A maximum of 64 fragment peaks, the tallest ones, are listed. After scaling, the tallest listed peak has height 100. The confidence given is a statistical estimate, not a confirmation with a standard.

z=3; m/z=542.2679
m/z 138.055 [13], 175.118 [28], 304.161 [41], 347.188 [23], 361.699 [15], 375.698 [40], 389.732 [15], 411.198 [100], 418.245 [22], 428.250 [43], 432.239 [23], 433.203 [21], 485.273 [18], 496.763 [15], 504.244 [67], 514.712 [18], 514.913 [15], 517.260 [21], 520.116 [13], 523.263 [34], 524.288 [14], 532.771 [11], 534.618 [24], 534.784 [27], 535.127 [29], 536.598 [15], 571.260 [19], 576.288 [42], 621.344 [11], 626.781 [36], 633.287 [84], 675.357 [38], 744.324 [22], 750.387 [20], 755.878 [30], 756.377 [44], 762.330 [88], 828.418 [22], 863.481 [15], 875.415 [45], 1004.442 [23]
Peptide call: K(gg)IQHELEEAEER
Confidence: weak
Other candidates: K(gg)LQHELEEAEER (weak)
Measured neutral mass: 1623.782 Da
Interpreted peaks (first sequence):
  175.118 y1
  304.161 y2
  433.203 y3
  504.244 y4
  633.287 y5
  762.330 y6
  875.415 y7
  1004.442 y8
  571.260 y9++
  621.344 b4
  750.387 b5
  375.698 b5++
  863.481 b6
  432.239 b6++
  496.763 b7++
  744.324 y6-H2O
  626.781 y10-NH3++
  536.598 precursor-NH3+++

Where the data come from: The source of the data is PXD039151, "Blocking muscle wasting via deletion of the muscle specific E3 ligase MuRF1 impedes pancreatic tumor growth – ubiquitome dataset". Origin (species): Mus musculus. The sample: material: tibialis anterior muscle (pooled); extract: diGly (K-ε-GG) ubiquitin remnant peptide enrichment. The protein sample was treated with trypsin for digestion. Which instrument and fragmentation? Orbitrap Fusion Lumos and HCD.